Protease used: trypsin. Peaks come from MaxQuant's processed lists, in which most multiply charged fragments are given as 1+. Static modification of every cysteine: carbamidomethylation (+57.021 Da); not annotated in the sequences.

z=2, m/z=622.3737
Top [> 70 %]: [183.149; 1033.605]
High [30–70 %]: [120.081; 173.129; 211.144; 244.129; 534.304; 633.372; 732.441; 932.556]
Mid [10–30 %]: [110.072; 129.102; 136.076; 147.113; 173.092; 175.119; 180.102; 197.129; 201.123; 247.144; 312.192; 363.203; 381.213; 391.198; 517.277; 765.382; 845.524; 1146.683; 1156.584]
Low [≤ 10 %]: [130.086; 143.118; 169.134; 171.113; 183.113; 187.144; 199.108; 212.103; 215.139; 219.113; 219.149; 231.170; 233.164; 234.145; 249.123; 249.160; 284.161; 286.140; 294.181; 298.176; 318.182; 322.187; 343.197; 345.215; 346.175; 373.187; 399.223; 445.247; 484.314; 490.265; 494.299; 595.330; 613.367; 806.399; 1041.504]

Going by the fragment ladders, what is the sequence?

The precursor ion at m/z 622.3737 carries charge 2+, so its neutral mass is 1242.733 Da.

y ions, from the C-terminus, starting at water plus a proton (19.018):
y1 175.119: +156.101 = R
y? 534.304: +359.185 = an unresolved gap
y? 633.372: +99.068 = V
y? 732.441: +99.069 = V
y? 845.524: +113.083 = L/I
y? 932.556: +87.032 = S
y? 1033.605: +101.049 = T
y? 1146.683: +113.078 = L/I
Subtracting the last y ion from MH+: 97.06 = P

b ladder from the N-terminus, baseline proton = 1.007:
b2 211.144: +210.137 = a gap that could be L/I + P
b3 312.192: +101.048 = T
b4 399.223: +87.031 = S

From these steps alone: PLTSLVV[359.185]R. L is written for L/I.

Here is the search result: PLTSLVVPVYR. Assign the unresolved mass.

PVY accounts for the 359.185 gap (calc. 359.185).
Total: 1242.734 Da calculated, 1242.733 Da from the precursor.

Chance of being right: 0.99
Annotated peaks:
136.076 → Imm-Y
169.134 → internal VP-CO
173.129 → internal SL-CO
175.119 → y1+
183.113 → internal SL-H2O
183.149 → a2+
187.144 → internal LT-CO
197.129 → internal VP
201.123 → internal SL
211.144 → b2+
215.139 → internal LT
294.181 → b3-H2O+
312.192 → b3+
381.213 → b4-H2O+
399.223 → b4+
494.299 → b5-H2O+
517.277 → y4-NH3+
534.304 → y4+
613.367 → precursor-H2O++
633.372 → y5+
732.441 → y6+
845.524 → y7+
932.556 → y8+
1033.605 → y9+
1146.683 → y10+